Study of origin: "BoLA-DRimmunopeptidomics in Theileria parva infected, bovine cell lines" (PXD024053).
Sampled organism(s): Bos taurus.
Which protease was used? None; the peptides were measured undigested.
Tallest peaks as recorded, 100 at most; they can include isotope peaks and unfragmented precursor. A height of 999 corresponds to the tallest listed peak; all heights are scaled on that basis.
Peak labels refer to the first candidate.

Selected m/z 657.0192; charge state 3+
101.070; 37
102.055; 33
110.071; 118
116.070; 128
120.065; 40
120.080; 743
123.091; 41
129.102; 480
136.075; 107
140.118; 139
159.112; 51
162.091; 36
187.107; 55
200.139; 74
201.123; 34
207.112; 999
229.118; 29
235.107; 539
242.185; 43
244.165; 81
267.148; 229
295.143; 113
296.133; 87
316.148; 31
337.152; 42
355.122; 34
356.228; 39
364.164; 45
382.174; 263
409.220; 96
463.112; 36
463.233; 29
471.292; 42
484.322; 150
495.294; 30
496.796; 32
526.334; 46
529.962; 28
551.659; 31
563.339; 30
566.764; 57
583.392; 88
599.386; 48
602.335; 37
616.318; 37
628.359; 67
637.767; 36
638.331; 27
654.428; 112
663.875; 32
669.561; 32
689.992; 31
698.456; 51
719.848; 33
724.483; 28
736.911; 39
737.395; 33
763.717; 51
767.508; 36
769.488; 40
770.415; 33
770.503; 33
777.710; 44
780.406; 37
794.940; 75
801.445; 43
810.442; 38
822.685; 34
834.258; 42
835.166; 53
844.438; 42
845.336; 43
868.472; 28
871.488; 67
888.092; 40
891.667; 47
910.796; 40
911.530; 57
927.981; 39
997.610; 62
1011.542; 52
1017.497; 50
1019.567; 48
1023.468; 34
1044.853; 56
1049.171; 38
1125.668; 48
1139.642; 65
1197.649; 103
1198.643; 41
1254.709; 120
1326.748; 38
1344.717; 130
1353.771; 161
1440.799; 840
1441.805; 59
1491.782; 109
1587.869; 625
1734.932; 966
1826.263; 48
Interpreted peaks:
207.11 → a2
1734.93 → y15
1440.80 → y13
120.08 → F immonium
1587.87 → y14
235.11 → b2
382.17 → b3
267.15 → FF-CO internal
1353.77 → y12
484.32 → KNLK internal
116.07 → y1
1254.71 → y11
295.14 → FF internal
244.17 → y2
997.61 → y9
1441.81 → y13 M+1
187.11 → SV internal
698.46 → y6
159.11 → SV-CO internal
599.39 → y5
1125.67 → y10
364.16 → b3-H2O
242.19 → LK internal
471.29 → y4
769.49 → y7
356.23 → KNL internal
101.07 → Q immonium
201.12 → VE-CO internal
102.06 → E immonium
316.15 → SVE internal
563.34 → y10++
229.12 → VE internal
529.96 → y14+++
Best hit: SFFFSVEQDIAVKNLKP [99%]
Modified residues: none
Molecular formula: C93H141N21O26
Monoisotopic mass: 1968.0357 Da
Error: +0.1 ppm
Explained intensity: 63%
Bond coverage: 13 of 16
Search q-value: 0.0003
From protein: Pregnancy zone protein (LOC506828, F1MJK3)
Location: 1443-1459